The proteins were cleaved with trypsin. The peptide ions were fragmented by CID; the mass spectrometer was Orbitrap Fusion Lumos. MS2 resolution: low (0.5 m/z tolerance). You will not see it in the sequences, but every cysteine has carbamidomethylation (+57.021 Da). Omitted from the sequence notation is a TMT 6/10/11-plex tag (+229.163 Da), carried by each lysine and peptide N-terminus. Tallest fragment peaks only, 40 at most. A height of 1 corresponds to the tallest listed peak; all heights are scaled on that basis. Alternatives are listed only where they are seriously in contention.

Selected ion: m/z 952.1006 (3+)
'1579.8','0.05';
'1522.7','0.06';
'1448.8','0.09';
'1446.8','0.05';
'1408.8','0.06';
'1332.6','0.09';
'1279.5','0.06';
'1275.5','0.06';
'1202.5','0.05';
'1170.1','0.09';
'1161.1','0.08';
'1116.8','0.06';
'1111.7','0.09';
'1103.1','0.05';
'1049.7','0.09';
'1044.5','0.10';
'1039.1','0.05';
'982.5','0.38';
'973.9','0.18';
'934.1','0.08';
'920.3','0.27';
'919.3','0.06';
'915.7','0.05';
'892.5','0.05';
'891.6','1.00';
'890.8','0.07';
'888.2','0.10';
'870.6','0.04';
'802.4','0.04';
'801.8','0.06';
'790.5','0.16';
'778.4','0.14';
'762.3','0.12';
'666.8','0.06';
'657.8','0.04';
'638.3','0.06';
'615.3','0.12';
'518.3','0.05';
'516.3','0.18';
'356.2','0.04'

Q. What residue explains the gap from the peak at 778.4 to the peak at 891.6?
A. Gap: 113.2 | Match: leucine or isoleucine (L/I) | Residue mass: 113.1

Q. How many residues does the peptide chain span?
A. Its length is 24 residues.

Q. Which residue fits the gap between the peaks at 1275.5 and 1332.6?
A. Gap 57.1: glycine (G), residue mass 57.0.

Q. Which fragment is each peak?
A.
  356.2 y3+
  516.3 y4+
  615.3 y5+
  638.3 y11++
  657.8 y12-H2O++
  666.8 y12++
  762.3 y6+
  778.4 b5+
  790.5 b13++
  891.6 b6+
  892.5 b6+ isotope
  920.3 y8+
  934.1 y17++
  982.5 y18++
  1039.1 y19++
  1049.7 y9+
  1111.7 b19-H2O++
  1116.8 b9+
  1161.1 b20-H2O++
  1170.1 b20++
  1275.5 y11+
  1279.5 b10+
  1332.6 y12+
  1408.8 b11+
  1446.8 y13+
  1522.7 b12+
  1579.8 b13+

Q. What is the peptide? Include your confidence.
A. CSSTLLPGAYENGPEEGTFVCAEH, 99%

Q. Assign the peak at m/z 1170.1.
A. The peak at m/z 1170.1 belongs to b20++, i.e. the first 20 residues (CSSTLLPGAYENGPEEGTFV), charge 2+.

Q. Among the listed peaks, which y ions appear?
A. y3, y4, y5, y6, y8, y9, y11, y12, y13, y17, y18 and y19.